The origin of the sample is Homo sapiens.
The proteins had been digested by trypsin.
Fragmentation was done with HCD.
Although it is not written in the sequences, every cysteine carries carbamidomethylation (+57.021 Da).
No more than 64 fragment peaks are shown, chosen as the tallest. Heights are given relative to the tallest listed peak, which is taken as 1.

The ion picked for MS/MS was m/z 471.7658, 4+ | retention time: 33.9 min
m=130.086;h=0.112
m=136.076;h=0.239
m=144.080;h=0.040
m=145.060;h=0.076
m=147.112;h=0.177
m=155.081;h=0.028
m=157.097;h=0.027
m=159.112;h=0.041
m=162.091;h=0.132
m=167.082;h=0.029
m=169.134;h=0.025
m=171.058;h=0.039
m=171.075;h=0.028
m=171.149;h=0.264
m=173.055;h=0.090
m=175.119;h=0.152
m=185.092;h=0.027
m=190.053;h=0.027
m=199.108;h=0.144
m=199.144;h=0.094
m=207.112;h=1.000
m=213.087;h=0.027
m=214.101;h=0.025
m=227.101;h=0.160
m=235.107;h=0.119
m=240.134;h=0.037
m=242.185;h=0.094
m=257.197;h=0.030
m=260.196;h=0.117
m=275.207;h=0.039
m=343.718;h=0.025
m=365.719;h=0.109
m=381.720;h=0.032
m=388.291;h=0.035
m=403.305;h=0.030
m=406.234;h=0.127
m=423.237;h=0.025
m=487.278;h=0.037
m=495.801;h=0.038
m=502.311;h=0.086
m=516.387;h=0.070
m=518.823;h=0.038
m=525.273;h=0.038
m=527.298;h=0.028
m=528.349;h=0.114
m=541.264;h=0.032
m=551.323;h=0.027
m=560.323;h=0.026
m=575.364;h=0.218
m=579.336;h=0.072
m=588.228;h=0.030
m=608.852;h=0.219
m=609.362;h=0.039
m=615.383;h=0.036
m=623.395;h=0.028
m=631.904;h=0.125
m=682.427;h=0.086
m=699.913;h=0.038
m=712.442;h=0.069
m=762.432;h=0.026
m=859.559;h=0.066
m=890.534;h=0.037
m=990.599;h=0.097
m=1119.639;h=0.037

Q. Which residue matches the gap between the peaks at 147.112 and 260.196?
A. The difference is 113.084, which corresponds to leucine or isoleucine (L/I), residue mass 113.084.

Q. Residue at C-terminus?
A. It is lysine (K).

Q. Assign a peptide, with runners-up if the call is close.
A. SFDGNTLLNRGHAIKIK
Reliability: almost certain

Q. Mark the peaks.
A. y1+ = 147.112 | y2+ = 260.196 | y3+ = 388.291 | y9++ = 518.823 | y10++ = 575.364 | y11++ = 631.904 | y12++ = 682.427 | b2+ = 235.107 | y1-NH3+ = 130.086 | y2-H2O+ = 242.185 | y11-NH3++ = 623.395 | a2+ = 207.112

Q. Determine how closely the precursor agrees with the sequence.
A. By calculation the m/z is 471.7667, which means an error of -1.9 ppm.